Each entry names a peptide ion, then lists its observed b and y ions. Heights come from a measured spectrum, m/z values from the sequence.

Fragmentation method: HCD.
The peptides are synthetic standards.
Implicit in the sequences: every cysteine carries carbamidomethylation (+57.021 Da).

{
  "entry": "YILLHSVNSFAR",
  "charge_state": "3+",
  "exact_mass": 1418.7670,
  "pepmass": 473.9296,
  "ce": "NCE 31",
  "ms2": [[175.119,23,"y1"],[246.156,5,"y2"],[277.155,15,"b2"],[459.233,100,"y8(2+)"],[480.257,11,"y4"],[515.775,19,"y9(2+)"],[572.317,48,"y10(2+)"],[594.299,23,"y5"],[628.859,16,"y11(2+)"],[693.368,17,"y6"],[780.400,50,"y7"],[917.459,16,"y8"],[1030.543,5,"y9"]]
}

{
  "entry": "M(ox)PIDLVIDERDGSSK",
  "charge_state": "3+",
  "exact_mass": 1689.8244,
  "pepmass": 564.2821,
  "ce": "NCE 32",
  "ms2": [[147.113,18,"y1"],[234.145,7,"y2"],[245.095,12,"b2"],[325.167,4,"y6(2+)"],[358.180,12,"b3"],[378.198,11,"y4"],[389.688,100,"y7(2+)"],[447.202,7,"y8(2+)"],[473.206,7,"b4"],[493.225,3,"y5"],[503.744,39,"y9(2+)"],[553.278,53,"y10(2+)"],[586.291,6,"b5"],[609.820,24,"y11(2+)"],[649.326,3,"y6"],[667.333,59,"y12(2+)"],[685.359,6,"b6"],[723.875,31,"y13(2+)"],[772.402,32,"y14(2+)"],[778.369,11,"y7"],[893.396,20,"y8"],[913.470,3,"b8"],[1006.480,19,"y9"],[1105.548,9,"y10"],[1333.659,5,"y12"]]
}

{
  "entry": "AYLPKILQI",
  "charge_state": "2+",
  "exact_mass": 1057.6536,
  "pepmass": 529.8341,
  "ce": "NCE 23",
  "ms2": [[132.102,8,"y1"],[235.108,68,"b2"],[260.160,4,"y2"],[348.192,27,"b3"],[356.242,8,"y6(2+)"],[412.784,20,"y7(2+)"],[464.287,2,"b8(2+)"],[486.329,1,"y4"],[614.424,2,"y5"],[686.424,1,"b6"],[711.476,100,"y6"],[799.508,8,"b7"],[824.560,27,"y7"],[927.566,9,"b8"]]
}